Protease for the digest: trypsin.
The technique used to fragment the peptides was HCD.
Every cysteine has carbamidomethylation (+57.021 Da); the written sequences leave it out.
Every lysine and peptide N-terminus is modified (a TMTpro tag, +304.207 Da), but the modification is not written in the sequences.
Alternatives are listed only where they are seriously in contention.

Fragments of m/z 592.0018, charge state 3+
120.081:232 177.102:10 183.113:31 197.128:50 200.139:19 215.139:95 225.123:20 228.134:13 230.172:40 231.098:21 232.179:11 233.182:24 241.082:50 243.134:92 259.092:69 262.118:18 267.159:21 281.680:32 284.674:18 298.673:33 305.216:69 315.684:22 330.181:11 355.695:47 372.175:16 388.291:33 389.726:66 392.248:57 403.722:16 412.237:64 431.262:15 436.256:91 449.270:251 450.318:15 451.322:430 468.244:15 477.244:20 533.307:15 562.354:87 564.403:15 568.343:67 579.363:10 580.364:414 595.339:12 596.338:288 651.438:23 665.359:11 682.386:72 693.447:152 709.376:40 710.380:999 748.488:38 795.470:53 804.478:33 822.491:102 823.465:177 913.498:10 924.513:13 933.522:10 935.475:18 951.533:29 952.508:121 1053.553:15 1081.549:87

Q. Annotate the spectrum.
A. 120.081 (immonium F), 200.139 (int NL-CO), 215.139 (int LE-CO), 225.123 (int LE-H2O), 228.134 (int NL), 231.098 (int EE-CO), 241.082 (int EE-H2O), 243.134 (int LE), 259.092 (int EE), 262.118 (int FN), 281.680 (y2-H2O++), 305.216 (whole tag), 372.175 (int LEE), 392.248 (b1), 431.262 (b2-H2O), 449.270 (b2), 451.322 (y1), 562.354 (y2-H2O), 568.343 (a3), 580.364 (y2), 596.338 (b3), 682.386 (a4), 693.447 (y3), 710.380 (b4), 795.470 (a5), 804.478 (y4-H2O), 822.491 (y4), 823.465 (b5), 924.513 (a6), 933.522 (y5-H2O), 935.475 (b6-NH3), 951.533 (y5), 952.508 (b6), 1053.553 (a7), 1081.549 (b7)

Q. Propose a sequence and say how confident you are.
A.
#1 SGFNLEELEK [99%]

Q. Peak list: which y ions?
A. y1, y2, y3, y4 and y5.

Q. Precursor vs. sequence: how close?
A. The expected m/z is 592.0008, making the error +1.7 ppm.

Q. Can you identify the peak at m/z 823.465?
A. That peak, m/z 823.465, is b5: the first 5 residues (SGFNL), charge 1+.